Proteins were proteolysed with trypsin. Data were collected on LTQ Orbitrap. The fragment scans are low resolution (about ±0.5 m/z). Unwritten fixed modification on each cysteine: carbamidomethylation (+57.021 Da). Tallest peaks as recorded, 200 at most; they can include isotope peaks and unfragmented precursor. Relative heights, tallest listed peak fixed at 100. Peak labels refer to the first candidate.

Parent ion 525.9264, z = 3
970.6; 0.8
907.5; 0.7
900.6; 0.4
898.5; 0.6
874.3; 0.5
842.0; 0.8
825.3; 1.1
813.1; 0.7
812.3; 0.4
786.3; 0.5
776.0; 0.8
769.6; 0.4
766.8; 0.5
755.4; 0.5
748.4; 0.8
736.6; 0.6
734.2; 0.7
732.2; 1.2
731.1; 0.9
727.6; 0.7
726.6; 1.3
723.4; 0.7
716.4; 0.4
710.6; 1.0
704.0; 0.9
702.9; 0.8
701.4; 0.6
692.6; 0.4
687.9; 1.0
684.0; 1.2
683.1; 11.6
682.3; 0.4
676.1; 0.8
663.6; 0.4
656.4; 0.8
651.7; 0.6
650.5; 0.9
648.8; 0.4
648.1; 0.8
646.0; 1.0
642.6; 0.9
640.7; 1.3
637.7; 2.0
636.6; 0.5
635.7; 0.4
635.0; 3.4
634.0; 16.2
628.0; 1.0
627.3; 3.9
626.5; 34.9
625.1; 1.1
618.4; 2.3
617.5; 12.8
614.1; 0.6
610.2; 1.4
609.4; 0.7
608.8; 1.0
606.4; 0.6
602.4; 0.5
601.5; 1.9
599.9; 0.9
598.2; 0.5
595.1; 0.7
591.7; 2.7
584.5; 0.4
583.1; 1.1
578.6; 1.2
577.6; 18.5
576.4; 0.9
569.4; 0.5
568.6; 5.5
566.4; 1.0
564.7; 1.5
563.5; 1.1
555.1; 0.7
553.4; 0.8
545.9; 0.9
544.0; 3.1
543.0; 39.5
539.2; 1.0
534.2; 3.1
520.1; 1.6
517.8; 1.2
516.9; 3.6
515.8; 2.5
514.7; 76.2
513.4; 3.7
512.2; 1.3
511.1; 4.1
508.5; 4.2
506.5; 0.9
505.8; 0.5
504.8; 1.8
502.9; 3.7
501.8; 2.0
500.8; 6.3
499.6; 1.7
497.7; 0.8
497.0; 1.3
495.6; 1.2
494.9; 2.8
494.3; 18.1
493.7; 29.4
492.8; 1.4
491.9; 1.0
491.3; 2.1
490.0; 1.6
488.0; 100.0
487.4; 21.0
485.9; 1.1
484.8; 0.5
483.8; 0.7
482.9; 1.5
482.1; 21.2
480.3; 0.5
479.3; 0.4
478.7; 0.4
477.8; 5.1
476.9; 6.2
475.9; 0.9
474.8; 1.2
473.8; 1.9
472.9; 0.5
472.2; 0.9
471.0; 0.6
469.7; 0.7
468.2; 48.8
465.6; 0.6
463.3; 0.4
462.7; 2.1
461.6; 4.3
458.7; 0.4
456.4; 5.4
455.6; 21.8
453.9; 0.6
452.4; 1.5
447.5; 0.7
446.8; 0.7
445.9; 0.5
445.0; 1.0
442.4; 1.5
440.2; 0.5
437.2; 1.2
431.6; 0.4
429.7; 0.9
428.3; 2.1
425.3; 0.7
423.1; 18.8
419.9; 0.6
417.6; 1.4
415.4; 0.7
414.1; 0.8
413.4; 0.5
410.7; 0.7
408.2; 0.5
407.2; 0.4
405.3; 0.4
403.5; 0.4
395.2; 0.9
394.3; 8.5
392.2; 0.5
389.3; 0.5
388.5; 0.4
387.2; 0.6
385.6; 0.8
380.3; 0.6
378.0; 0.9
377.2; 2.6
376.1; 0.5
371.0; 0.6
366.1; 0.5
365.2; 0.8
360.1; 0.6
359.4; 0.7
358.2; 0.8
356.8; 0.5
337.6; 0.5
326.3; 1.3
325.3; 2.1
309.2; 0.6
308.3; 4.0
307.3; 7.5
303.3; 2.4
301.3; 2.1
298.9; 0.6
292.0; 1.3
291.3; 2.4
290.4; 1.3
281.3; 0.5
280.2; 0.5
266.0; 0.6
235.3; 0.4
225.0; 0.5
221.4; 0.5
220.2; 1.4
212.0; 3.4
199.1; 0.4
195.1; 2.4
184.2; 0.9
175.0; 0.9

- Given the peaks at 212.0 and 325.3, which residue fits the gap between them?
  That is a gap of 113.3, so it matches leucine or isoleucine (L/I) (residue mass 113.1).

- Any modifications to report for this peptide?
  Yes - phosphorylation on S4.

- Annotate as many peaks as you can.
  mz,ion
303.3,y(2) +KR
301.3,y(5)²⁺ +ANL
494.3,y(9)²⁺
543.0,y(10)²⁺ +P
626.5,y(11)²⁺ +S[+79.9663]
683.1,y(12)²⁺ +L
212.0,b(2) +NP
325.3,b(3) +L
513.4,y(4)-NH3
577.6,y(11)-H3PO4²⁺
617.5,y(11)-H2O²⁺
634.0,y(12)-H3PO4²⁺
423.1,y(12)-H3PO4³⁺
482.1,y(13)-H2O³⁺
195.1,b(2)-NH3
491.3,b(5)-H3PO4
514.7,b(10)-H2O²⁺
455.6,y(12)³⁺ or y(13)-H3PO4³⁺
488.0,y(13)³⁺ or b(9)²⁺
493.7,precursor-H3PO4³⁺

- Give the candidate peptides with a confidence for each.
  NPLS[+79.9663]PNSGQANLKR
ID confidence: almost certain